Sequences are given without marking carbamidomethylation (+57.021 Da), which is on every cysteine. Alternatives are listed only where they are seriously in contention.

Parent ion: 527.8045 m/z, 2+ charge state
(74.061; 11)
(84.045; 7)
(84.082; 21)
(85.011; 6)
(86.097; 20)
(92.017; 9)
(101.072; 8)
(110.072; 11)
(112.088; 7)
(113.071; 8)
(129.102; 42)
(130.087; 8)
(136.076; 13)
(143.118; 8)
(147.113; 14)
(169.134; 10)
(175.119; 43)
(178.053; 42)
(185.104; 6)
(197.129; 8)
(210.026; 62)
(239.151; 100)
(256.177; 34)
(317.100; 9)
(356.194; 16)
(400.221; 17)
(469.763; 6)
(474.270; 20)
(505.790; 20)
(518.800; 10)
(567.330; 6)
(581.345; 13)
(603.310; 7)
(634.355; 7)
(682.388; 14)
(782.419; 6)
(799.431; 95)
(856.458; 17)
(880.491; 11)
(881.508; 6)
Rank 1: VRPVETPTR
Assignment confidence: 0.99
Close rivals: none close
Modifications: none | Error: +1.3 ppm | Bond coverage: 5 of 8 | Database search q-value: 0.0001 | From protein: Beta-glucuronidase (gus, Q93VY4) | Location: 2-10 | Species: Arabidopsis thaliana
Matched peaks: 74.061 imm T, 84.045 imm E-H2O, 112.088 imm R-NH3, 169.134 internal PV-CO, 175.119 y(1), 197.129 internal PV, 239.151 b(2)-NH3, 256.177 b(2), 356.194 y(3)-NH3, 400.221 y(7)(2+), 469.763 y(8)-NH3(2+), 474.270 y(4), 518.800 precursor-H2O(2+), 581.345 b(5), 603.310 y(5), 682.388 b(6), 799.431 y(7), 880.491 b(8)

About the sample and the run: Source species: Arabidopsis thaliana. Conditions of this sample: material: seedlings, GFP immunoprecipitate. Proteolysis: trypsin. MS instrument: Q Exactive Plus.